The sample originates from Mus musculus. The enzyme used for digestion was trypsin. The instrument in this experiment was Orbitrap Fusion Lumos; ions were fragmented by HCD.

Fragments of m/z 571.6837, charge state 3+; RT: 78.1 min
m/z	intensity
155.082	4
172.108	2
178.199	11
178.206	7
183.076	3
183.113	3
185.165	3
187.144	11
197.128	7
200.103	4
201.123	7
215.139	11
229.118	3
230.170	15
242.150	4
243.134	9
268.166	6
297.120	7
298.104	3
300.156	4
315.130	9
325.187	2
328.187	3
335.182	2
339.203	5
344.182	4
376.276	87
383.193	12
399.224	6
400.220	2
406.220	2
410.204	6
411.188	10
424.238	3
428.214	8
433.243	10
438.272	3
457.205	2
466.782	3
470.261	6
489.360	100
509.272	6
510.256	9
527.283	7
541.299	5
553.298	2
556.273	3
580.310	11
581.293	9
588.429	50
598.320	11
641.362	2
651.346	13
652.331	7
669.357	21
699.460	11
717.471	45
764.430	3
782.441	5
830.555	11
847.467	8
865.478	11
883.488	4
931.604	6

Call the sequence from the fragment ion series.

The neutral mass of the precursor (m/z 571.6837, 3+) is 1712.029 Da.

Starting from water plus a proton (19.018), the y series reads from the C-terminus:
y1 376.276: +357.258 = K(+229.16)
y2 489.360: +113.084 = L/I
y3 588.429: +99.069 = V
y4 717.471: +129.042 = E
y5 830.555: +113.084 = L/I
y6 931.604: +101.049 = T
MH+ minus the last y ion: 781.43 = an unread stretch

From a start of one proton (1.007), the b ions read from the N-terminal end:
b2 200.103: +199.096 = maybe A + Q; order not shown
b3 315.130: +115.027 = D
b4 428.214: +113.084 = L/I
b5 527.283: +99.069 = V
b6 598.320: +71.037 = A
b7 669.357: +71.037 = A
b8 782.441: +113.084 = L/I
b9 883.488: +101.047 = T

Result: [199.096]DLVAALTLEVLK[+229.1629], incomplete where a mass is shown. Each L may be isoleucine.

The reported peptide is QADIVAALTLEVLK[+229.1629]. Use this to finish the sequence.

The gap of 199.096 is QA, calculated 199.096.
The whole peptide comes to 1712.029 Da, against 1712.029 measured.

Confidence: 99%
What each peak is: [(489.36, "y2"), (376.28, "y1"), (588.43, "y3"), (717.47, "y4"), (669.36, "b7"), (230.17, "cleaved tag"), (651.35, "b7-H2O"), (830.56, "y5"), (215.14, "int(LT)"), (598.32, "b6"), (865.48, "b9-H2O"), (580.31, "b6-H2O"), (187.14, "int(LT-CO)"), (699.46, "y4-H2O"), (411.19, "b4-NH3"), (581.29, "b6-NH3"), (315.13, "b3"), (243.13, "int(LE)"), (510.26, "b5-NH3"), (428.21, "b4"), (201.12, "int(DI-CO)"), (197.13, "int(LT-H2O)"), (527.28, "b5"), (297.12, "b3-H2O"), (652.33, "b7-NH3"), (509.27, "b5-H2O"), (410.20, "b4-H2O"), (399.22, "int(ADIV)"), (931.60, "y6"), (782.44, "b8"), (200.10, "b2"), (300.16, "int(ADI)"), (242.15, "int(VAA)"), (344.18, "int(TLE)"), (883.49, "b9"), (229.12, "int(DI)"), (298.10, "b3-NH3"), (764.43, "b8-H2O"), (183.08, "b2-NH3"), (328.19, "int(DIV)"), (400.22, "a4"), (172.11, "a2"), (641.36, "a7")]